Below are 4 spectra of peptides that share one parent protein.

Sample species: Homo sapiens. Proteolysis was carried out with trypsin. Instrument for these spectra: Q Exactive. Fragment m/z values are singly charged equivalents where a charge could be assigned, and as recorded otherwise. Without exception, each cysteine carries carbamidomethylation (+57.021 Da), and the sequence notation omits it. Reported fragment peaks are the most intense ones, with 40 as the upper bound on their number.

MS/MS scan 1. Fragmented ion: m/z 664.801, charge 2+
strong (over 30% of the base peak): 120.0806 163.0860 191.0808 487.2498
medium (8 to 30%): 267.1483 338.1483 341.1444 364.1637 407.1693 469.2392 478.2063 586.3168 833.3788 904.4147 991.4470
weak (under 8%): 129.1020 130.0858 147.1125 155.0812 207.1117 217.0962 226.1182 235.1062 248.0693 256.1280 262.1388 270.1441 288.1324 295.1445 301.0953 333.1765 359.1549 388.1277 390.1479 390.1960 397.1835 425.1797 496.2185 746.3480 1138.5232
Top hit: [Carbamyl]-FFSASCVPGADK
Conf.: 0.90
Fragment ions: y1 = 147.1125 | y2 = 262.1388 | y3 = 333.1765 | y4 = 390.1960 | y5 = 487.2498 | y6 = 586.3168 | y7 = 746.3480 | y8 = 833.3788 | y9 = 904.4147 | y10 = 991.4470 | y11 = 1138.5232 | b1 = 191.0808 | b2 = 338.1483 | b3 = 425.1797 | b4 = 496.2185 | y1-18 = 129.1020 | y1-17 = 130.0858 | y5-18 = 469.2392 | b3-18 = 407.1693 | b4-18 = 478.2063 | a1 = 163.0860 | a3 = 397.1835 | int PG = 155.0812 | int FS-28 = 207.1117 | int FS-18 = 217.0962 | int PGA = 226.1182 | int FS = 235.1062 | int SC = 248.0693 | int PGAD = 341.1444 | Imm-F = 120.0806

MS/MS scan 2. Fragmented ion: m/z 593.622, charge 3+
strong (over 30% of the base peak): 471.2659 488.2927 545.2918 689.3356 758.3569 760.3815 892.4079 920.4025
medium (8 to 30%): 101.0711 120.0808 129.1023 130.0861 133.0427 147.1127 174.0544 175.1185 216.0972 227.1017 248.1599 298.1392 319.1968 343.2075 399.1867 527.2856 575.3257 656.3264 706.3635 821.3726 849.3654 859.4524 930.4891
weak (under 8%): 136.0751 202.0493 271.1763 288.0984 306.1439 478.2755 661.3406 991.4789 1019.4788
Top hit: RSVQW[Dioxidation]CAVSQPEATK
Conf.: 0.90
Fragment ions: y1 = 147.1127 | y2 = 248.1599 | y3 = 319.1968 | y5 = 545.2918 | y7 = 760.3815 | y8 = 859.4524 | y9 = 930.4891 | b3 = 343.2075 | b4 = 471.2659 | b5 = 689.3356 | b6 = 849.3654 | b7 = 920.4025 | b8 = 1019.4788 | y1-18 = 129.1023 | y1-17 = 130.0861 | y5-18 = 527.2856 | y6-17 = 656.3264 | a5 = 661.3406 | a6 = 821.3726 | a7 = 892.4079 | a8 = 991.4789 | int SQ = 216.0972 | int PE = 227.1017 | int PEA = 298.1392 | int PEAT = 399.1867 | Imm-Q = 101.0711 | Imm-C(cam) = 133.0427

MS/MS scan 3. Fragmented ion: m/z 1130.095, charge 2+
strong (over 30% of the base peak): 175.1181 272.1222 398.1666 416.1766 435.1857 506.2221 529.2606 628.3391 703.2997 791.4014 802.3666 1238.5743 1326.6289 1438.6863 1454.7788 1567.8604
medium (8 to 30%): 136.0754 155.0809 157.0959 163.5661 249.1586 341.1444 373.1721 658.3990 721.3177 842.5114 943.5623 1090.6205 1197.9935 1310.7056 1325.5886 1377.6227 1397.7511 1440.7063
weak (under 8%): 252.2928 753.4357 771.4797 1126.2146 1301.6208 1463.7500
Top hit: [Carbamyl]-IDSGLYLGSGYFTAIQNLRK
Conf.: 0.90
Fragment ions: y5 = 658.3990 | y6 = 771.4797 | y7 = 842.5114 | y8 = 943.5623 | y9 = 1090.6205 | y11 = 1310.7056 | y12 = 1397.7511 | y13 = 1454.7788 | y14 = 1567.8604 | b1 = 157.0959 | b2 = 272.1222 | b4 = 416.1766 | b5 = 529.2606 | b3-18 = 341.1444 | b4-18 = 398.1666 | int DSGL = 373.1721 | Imm-Y = 136.0754

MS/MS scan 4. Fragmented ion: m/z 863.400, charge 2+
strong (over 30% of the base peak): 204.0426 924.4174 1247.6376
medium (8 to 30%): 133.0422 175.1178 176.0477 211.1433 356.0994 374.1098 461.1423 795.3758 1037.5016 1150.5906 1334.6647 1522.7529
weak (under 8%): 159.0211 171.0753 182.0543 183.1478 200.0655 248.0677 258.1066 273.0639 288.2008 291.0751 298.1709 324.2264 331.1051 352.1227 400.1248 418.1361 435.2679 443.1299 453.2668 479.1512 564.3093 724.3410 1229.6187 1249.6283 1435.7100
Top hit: [Carbamyl]-CSTSPLLEACEFLR
Conf.: 0.90
Fragment ions: y1 = 175.1178 | y2 = 288.2008 | y3 = 435.2679 | y4 = 564.3093 | y5 = 724.3410 | y6 = 795.3758 | y7 = 924.4174 | y8 = 1037.5016 | y9 = 1150.5906 | y10 = 1247.6376 | y11 = 1334.6647 | y12 = 1435.7100 | y13 = 1522.7529 | b1 = 204.0426 | b2 = 291.0751 | b4 = 479.1512 | y10-18 = 1229.6187 | b2-18 = 273.0639 | b3-18 = 374.1098 | b4-18 = 461.1423 | a1 = 176.0477 | int PL-28 = 183.1478 | int PL = 211.1433 | int PLL = 324.2264 | int PLLE = 453.2668 | Imm-C(cam) = 133.0422

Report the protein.
Lactotransferrin (LTF, P02788).

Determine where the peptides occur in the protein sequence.
RSVQWCAVSQPEATK (23-37), FFSASCVPGADK (171-182), IDSGLYLGSGYFTAIQNLRK (333-352), CSTSPLLEACEFLR (696-709).

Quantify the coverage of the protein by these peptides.
The peptides cover 61 of the 710 residues, i.e. 9%.